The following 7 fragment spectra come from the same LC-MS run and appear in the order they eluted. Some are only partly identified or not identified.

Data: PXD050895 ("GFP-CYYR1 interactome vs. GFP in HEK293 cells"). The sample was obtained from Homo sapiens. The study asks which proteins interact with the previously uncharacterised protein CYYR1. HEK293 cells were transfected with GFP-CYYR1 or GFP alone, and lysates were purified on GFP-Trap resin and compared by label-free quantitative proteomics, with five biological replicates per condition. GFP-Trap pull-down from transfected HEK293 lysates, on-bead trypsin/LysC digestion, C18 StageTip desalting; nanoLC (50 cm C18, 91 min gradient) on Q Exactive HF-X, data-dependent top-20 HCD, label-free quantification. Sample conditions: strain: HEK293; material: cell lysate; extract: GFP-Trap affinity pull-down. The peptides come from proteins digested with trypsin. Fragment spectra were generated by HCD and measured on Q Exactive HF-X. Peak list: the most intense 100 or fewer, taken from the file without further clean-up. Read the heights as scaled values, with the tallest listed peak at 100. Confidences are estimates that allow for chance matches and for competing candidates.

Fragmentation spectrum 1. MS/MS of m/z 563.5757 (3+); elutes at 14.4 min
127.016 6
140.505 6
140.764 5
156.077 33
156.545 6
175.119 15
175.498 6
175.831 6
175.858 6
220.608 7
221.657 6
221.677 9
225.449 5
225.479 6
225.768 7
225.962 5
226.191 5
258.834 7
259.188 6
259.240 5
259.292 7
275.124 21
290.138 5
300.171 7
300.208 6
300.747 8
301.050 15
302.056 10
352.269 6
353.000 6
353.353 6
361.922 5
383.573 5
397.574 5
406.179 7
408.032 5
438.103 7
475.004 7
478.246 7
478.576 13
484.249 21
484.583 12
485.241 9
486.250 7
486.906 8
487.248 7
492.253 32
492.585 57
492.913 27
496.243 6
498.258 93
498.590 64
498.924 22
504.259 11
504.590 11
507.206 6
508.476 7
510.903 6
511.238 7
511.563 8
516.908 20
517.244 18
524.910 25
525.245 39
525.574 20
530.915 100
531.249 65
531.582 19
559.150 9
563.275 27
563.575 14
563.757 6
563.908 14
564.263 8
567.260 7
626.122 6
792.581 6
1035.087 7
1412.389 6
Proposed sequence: unidentified

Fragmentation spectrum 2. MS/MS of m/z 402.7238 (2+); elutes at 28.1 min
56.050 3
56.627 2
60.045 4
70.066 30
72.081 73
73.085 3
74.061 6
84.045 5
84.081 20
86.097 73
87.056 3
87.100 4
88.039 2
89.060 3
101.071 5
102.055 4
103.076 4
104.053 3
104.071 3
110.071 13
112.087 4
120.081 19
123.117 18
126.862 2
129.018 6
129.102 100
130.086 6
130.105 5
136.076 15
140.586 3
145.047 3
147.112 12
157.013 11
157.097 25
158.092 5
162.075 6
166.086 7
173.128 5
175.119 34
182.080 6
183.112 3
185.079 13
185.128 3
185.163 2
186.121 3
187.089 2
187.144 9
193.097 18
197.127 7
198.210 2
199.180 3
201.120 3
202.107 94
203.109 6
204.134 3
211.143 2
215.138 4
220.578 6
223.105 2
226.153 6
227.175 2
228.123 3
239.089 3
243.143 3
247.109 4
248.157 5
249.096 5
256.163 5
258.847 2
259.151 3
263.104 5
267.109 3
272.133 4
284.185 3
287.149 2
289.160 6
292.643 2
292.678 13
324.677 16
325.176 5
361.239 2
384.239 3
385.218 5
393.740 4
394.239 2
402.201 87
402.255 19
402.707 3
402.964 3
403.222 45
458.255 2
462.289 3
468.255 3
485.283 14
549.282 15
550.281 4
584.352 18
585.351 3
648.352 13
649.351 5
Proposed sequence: GVVM(+15.99)LNR, probability 0.25
Peak identities: 72.081 (V immonium); 73.085 (V immonium 13C); 86.097 (L/I immonium); 87.056 (N immonium); 87.100 (L/I immonium 13C); 104.053 (M immonium); 112.087 (R-NH3 immonium); 129.102 (a2+); 130.105 (a2+ 13C); 157.097 (b2+); 158.092 (y1-NH3+); 175.119 (y1+); 247.109 (internal VM(+15.99)); 256.163 (b3+); 272.133 (y2-NH3+); 289.160 (y2+); 292.678 (y5-CH4SO++); 324.677 (y5++); 325.176 (y5++ 13C); 385.218 (y3-NH3+); 485.283 (y4-CH4SO+); 549.282 (y4+); 550.281 (y4+ 13C); 584.352 (y5-CH4SO+); 585.351 (y5-CH4SO+ 13C); 648.352 (y5+); 649.351 (y5+ 13C)

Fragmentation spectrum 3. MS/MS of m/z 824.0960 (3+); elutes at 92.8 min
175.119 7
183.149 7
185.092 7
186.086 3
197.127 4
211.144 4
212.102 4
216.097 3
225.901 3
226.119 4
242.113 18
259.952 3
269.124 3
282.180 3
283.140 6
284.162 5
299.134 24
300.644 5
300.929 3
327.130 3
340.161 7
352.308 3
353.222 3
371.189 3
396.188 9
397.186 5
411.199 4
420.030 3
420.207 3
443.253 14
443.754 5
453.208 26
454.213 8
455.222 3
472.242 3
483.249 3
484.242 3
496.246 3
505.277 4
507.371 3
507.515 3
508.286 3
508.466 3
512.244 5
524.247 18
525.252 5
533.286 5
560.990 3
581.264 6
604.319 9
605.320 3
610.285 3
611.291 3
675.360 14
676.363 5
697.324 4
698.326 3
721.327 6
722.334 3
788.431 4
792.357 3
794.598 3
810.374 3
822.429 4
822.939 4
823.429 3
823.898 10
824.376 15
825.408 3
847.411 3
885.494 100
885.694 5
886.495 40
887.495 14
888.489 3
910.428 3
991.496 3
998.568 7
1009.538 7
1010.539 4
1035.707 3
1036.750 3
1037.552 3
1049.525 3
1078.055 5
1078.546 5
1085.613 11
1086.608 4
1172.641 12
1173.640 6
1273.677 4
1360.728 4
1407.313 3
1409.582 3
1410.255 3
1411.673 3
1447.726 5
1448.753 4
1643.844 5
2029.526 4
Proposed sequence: no confident match

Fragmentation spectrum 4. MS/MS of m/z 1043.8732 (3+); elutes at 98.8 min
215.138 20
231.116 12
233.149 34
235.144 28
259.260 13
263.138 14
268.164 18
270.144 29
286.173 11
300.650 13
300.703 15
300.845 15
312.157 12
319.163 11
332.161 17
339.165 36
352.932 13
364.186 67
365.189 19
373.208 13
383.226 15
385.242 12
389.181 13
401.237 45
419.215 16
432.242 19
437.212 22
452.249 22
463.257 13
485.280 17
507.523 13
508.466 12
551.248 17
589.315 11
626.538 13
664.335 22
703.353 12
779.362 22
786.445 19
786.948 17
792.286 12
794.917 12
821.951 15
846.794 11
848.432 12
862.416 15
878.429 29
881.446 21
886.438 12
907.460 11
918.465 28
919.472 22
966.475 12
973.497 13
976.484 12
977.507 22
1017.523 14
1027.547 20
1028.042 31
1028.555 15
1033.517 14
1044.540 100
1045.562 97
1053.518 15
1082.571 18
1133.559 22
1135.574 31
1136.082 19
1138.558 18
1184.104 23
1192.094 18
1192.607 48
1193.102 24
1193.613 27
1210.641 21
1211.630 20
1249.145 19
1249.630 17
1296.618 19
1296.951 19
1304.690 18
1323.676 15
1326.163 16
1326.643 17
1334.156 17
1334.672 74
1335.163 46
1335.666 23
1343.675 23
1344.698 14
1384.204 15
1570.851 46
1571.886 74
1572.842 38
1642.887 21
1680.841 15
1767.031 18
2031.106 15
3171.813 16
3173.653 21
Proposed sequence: TVYVGNLNSQTTTADQLLEFFKQVGEVK, probability 0.70
Peak identities: 364.186 (b3+); 365.189 (b3+ 13C); 432.242 (y4+); 463.257 (b4+); 1027.547 (y18++); 1028.042 (y18++ 13C); 1082.571 (y19-H2O++); 1192.094 (y21++); 1210.641 (y10+)

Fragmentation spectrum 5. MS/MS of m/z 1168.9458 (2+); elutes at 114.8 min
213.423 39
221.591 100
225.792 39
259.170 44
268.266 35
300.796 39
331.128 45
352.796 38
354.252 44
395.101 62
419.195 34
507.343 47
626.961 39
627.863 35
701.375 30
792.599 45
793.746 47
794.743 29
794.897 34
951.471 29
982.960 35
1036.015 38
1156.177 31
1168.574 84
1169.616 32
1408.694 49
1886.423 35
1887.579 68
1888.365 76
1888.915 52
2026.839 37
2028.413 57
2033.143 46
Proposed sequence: not identified

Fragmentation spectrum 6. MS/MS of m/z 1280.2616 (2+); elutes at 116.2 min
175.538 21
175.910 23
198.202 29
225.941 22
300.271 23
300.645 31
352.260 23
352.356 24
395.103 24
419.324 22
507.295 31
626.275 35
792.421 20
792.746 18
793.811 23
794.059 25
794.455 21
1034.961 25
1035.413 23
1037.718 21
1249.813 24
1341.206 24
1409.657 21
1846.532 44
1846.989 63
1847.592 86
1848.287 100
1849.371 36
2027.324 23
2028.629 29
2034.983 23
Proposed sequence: unidentified

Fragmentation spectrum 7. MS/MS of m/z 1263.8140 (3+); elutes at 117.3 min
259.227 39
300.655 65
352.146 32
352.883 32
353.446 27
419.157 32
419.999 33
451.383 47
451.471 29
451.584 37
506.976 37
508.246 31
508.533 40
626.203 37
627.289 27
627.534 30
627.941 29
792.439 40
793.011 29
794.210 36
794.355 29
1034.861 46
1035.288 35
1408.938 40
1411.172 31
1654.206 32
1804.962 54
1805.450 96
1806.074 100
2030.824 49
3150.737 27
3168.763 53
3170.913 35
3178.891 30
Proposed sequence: not identified